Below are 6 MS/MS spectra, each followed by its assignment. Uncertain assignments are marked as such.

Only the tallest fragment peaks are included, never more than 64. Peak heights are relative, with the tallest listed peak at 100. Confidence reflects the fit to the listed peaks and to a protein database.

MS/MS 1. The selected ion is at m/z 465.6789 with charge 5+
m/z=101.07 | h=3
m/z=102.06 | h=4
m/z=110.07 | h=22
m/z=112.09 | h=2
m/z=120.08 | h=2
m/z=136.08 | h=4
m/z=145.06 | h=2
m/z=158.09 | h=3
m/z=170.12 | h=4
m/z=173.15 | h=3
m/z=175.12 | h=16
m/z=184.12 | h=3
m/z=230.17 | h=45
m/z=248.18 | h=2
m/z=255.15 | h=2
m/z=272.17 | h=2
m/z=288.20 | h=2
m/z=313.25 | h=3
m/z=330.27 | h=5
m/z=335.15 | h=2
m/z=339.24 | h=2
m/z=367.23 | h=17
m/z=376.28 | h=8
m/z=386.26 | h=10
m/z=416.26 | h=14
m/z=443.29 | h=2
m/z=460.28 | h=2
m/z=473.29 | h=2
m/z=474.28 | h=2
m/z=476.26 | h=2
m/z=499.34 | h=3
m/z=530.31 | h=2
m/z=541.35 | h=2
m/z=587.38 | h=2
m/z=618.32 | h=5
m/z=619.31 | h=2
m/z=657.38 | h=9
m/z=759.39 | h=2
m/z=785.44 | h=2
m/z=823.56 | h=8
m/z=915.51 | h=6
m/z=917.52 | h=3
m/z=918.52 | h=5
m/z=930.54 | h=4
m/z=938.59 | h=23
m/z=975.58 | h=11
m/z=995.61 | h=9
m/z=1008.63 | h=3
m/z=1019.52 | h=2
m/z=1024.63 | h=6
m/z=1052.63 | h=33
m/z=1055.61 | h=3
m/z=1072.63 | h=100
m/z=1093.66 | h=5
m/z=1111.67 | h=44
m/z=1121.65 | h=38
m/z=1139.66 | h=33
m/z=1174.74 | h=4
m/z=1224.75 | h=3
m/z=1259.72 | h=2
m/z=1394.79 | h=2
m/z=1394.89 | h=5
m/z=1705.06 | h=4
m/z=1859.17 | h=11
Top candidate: (+229.16)-HVK(+229.16)N(+0.98)GGSIPK(+229.16)SDQLR
Probability: 0.99
Mods: a TMT 6/10/11-plex tag on the N-terminus, a TMT 6/10/11-plex tag on K3, deamidation on N4 and a TMT 6/10/11-plex tag on K10 | Calculated mass: 2323.3581 Da | Precursor mass error: +0.0 ppm
Fragment assignments:
- Imm-Q, 101.07
- Imm-H, 110.07
- Imm-R-17, 112.09
- internal-GS, 145.06
- y1-17, 158.09
- y1, 175.12
- b1^2, 184.12
- cleaved tag, 230.17
- y2, 288.20
- a1, 339.24
- b1, 367.23
- y3, 416.26
- internal-K(+229.16)N(+0.98), 473.29
- internal-K(+229.16)N(+0.98)G, 530.31
- y5, 618.32
- internal-PK(+229.16)SD, 657.38
- internal-PK(+229.16)SDQ, 785.44
- b3, 823.56
- b4, 938.59
- y6, 975.58
- b5, 995.61
- a6, 1024.63
- b6, 1052.63
- y7-17, 1055.61
- y7, 1072.63
- a7, 1111.67
- b7-18, 1121.65
- b7, 1139.66

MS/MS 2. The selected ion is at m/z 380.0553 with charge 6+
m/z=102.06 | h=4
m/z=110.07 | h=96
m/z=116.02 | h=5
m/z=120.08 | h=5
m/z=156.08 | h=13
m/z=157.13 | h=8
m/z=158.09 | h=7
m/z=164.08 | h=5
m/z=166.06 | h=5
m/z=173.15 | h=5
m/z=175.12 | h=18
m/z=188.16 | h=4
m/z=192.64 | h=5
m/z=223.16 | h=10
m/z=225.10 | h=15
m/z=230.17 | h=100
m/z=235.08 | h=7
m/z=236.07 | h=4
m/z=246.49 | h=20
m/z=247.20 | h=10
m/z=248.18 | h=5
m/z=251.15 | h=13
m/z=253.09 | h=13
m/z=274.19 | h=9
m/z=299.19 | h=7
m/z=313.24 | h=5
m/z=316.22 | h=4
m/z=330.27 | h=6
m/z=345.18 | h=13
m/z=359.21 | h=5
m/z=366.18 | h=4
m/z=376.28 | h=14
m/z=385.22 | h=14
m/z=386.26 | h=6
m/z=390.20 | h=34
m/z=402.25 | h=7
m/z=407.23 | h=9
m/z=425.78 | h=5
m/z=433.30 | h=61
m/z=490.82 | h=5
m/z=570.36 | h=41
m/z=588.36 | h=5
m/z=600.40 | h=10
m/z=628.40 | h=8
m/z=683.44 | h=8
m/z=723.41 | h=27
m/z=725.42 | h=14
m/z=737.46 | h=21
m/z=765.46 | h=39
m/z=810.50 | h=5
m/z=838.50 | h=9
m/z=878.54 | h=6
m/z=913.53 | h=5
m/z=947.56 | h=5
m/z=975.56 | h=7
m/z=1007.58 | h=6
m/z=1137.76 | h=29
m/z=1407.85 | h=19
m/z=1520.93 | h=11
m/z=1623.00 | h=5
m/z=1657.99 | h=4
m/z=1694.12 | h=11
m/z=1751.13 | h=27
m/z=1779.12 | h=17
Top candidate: (+229.16)-C(+57.02)IN(+0.98)HLHK(+229.16)TELHGK(+229.16)
Probability: 0.90
Mods: a TMT 6/10/11-plex tag on the N-terminus, carbamidomethylation on C1, deamidation on N3, a TMT 6/10/11-plex tag on K7 and a TMT 6/10/11-plex tag on K13 | Calculated mass: 2274.2875 Da | Precursor mass error: +0.3 ppm
Fragment assignments:
- Imm-E, 102.06
- Imm-H, 110.07
- cleaved tag, 230.17
- internal-IN(+0.98)H, 366.18
- y1, 376.28
- b1, 390.20
- y2, 433.30
- y3, 570.36
- internal-K(+229.16)TE, 588.36
- y4, 683.44
- b8-18^2, 723.41
- internal-HK(+229.16)TE, 725.42
- y6, 913.53
- y8, 1407.85
- y9, 1520.93
- y10, 1657.99

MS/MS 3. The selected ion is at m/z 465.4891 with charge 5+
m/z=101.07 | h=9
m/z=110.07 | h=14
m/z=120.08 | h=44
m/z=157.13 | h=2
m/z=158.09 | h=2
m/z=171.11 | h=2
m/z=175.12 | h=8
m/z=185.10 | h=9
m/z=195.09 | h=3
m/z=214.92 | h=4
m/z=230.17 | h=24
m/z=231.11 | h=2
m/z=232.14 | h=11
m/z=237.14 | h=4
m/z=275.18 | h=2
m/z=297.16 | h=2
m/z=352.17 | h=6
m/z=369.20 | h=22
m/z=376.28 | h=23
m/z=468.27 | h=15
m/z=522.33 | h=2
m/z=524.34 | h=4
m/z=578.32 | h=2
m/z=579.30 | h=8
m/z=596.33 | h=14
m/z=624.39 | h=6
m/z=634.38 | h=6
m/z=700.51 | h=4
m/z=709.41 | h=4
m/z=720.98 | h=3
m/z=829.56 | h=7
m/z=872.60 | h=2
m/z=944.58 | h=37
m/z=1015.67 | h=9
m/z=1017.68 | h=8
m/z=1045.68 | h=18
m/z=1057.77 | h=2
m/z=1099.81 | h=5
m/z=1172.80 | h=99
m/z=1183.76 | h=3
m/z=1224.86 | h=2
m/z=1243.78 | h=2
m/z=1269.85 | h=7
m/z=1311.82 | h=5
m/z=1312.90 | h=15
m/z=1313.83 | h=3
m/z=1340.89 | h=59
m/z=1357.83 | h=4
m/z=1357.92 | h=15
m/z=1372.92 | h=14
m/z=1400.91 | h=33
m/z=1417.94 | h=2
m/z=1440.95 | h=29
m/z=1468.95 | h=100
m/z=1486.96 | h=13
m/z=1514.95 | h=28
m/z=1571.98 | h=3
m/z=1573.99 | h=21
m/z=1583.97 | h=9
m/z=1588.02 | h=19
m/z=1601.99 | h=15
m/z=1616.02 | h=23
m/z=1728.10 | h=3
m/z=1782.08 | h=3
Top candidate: (+229.16)-K(+229.16)LEDVK(+229.16)NSPTFK(+229.16) selected as M+1
Probability: 0.99
Mods: a TMT 6/10/11-plex tag on the N-terminus, a TMT 6/10/11-plex tag on K1, a TMT 6/10/11-plex tag on K6 and a TMT 6/10/11-plex tag on K12 | Calculated mass: 2321.4130 Da
Fragment assignments:
- Imm-F, 120.08
- cleaved tag, 230.17
- y1, 376.28
- b5^2, 522.33
- y3, 624.39
- b2, 700.51
- b3, 829.56
- b4, 944.58
- a6, 1372.92
- b6, 1400.91
- a7, 1486.96
- b7, 1514.95
- a8, 1573.99
- b8-18, 1583.97
- b8, 1601.99
- b10-18, 1782.08

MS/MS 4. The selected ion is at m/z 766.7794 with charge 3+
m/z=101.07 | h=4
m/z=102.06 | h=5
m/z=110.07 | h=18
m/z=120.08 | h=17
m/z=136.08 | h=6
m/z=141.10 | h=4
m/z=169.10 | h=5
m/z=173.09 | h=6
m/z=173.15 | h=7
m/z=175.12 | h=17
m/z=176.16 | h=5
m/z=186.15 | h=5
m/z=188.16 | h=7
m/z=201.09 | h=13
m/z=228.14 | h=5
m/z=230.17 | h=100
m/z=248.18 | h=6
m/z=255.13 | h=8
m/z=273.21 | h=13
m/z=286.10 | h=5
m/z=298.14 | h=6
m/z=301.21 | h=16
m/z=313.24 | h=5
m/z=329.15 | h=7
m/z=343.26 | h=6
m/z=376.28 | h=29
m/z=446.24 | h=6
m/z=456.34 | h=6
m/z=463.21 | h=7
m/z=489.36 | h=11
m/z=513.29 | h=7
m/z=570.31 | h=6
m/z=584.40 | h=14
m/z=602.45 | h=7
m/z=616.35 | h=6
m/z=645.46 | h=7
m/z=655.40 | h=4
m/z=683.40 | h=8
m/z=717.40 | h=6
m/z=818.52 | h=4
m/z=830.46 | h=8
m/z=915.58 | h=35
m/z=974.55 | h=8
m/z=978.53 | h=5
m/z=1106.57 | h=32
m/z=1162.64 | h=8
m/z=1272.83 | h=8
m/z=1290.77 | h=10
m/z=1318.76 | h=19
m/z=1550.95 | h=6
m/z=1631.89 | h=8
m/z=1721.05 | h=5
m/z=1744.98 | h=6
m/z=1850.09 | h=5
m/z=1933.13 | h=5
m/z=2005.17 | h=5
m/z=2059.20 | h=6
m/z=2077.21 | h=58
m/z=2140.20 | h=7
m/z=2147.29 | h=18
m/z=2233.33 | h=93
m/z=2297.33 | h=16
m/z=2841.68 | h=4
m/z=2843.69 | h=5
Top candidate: (+229.16)-AM(+15.99)EGIFMK(+229.16)PSELLK(+229.16) selected as M+1
Probability: 0.90
Not ruled out: (+229.16)-AMEGIFM(+15.99)K(+229.16)PSELLK(+229.16) selected as M+1 (0.10)
Mods: a TMT 6/10/11-plex tag on the N-terminus, oxidation on M2, a TMT 6/10/11-plex tag on K8 and a TMT 6/10/11-plex tag on K14 | Calculated mass: 2296.3143 Da
Fragment assignments (top candidate):
- Imm-E, 102.06
- Imm-F, 120.08
- cleaved tag, 230.17
- a1, 273.21
- b1, 301.21
- y1, 376.28
- y2, 489.36
- b3-64, 513.29
- b4-64, 570.31
- y3, 602.45
- b5-64, 683.40
- y5, 818.52
- b6-64, 830.46
- y6, 915.58
- y7, 1272.83
- b8-64, 1318.76
- y9, 1550.95
- b11-64, 1631.89
- y11, 1721.05
- b12-64, 1744.98
- y12, 1850.09
- y13-64, 1933.13
- precursor, 2297.33

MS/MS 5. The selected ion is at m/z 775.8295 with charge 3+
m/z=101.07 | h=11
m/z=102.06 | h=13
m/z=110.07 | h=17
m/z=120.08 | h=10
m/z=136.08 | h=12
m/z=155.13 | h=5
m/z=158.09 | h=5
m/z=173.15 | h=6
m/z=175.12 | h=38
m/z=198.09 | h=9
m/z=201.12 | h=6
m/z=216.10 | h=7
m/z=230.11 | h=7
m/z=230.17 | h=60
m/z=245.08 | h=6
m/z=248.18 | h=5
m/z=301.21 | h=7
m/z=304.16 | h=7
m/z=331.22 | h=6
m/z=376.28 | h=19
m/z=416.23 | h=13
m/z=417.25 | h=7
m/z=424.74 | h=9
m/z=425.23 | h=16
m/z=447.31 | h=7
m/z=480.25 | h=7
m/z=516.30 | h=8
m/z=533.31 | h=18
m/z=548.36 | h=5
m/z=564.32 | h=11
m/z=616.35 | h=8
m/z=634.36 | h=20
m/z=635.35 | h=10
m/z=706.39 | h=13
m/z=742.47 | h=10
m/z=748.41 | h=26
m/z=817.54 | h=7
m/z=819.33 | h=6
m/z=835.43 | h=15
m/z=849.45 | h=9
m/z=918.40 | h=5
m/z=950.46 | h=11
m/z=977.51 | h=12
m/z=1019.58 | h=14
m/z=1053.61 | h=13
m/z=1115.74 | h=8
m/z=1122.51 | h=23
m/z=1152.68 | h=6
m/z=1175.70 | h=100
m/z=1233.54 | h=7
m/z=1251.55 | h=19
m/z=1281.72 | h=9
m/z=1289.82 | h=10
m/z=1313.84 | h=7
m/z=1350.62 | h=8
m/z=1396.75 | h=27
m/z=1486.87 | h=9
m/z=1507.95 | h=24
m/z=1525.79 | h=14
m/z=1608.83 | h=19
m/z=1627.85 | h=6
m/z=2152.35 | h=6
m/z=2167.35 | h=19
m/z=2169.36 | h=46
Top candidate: (+229.16)-ATK(+229.16)YLK(+229.16)DVTLQK(+229.16) selected as M+1
Probability: 0.55
Not ruled out: something unlisted (0.45)
Fragment assignments:
- Imm-Q, 101.07
- Imm-Y, 136.08
- cleaved tag, 230.17
- b1, 301.21
- y1, 376.28
- y5, 817.54
- y7, 1289.82
- b7, 1507.95

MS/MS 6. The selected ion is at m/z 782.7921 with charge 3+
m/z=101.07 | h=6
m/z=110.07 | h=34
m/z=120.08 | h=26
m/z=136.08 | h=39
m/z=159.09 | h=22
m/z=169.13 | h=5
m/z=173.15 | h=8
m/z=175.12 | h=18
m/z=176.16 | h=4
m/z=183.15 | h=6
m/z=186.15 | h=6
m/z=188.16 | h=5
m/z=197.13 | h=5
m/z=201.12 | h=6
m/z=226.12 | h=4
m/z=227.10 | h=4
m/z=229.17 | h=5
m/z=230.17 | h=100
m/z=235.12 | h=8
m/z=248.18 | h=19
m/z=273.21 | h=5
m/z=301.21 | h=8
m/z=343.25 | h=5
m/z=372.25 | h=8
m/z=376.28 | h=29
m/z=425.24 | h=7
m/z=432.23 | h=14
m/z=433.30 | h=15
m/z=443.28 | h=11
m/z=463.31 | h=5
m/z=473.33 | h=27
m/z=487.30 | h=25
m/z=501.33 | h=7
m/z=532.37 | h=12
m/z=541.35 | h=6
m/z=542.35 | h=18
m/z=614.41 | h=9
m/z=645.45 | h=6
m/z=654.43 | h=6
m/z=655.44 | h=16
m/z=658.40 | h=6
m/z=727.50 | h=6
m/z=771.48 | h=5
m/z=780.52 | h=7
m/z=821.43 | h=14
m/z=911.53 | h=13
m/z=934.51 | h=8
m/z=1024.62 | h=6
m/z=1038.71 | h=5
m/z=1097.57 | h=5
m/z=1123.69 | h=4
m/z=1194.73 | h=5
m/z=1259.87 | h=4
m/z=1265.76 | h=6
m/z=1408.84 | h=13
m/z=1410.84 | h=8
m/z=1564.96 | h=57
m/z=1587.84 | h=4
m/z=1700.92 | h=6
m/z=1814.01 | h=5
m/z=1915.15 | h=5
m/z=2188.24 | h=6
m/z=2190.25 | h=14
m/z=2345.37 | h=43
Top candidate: (+229.16)-SDLLLSGRDWNTLIVGK(+229.16) selected as M+1
Probability: 0.99
Mods: a TMT 6/10/11-plex tag on the N-terminus and a TMT 6/10/11-plex tag on K17 | Calculated mass: 2344.3520 Da
Fragment assignments:
- Imm-W, 159.09
- cleaved tag, 230.17
- y1, 376.28
- b2, 432.23
- y2, 433.30
- y3, 532.37
- y4, 645.45
- b4, 658.40
- b5, 771.48
- b12, 1587.84
- b13, 1700.92
- b14, 1814.01
- precursor, 2345.37

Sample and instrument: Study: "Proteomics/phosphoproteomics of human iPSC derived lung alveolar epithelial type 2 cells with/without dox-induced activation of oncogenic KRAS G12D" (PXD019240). Organism: Homo sapiens. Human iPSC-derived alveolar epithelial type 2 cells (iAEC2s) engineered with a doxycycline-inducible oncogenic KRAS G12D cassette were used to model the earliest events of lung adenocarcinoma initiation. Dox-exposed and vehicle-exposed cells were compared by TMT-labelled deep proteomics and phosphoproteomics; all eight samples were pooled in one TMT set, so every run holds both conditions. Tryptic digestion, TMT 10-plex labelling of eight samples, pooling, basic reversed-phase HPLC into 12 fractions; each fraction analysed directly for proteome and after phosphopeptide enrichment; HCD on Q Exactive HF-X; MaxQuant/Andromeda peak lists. The sample was digested using trypsin. The spectra were recorded on Q Exactive HF-X. Note that fragments of known charge are reported as if singly charged.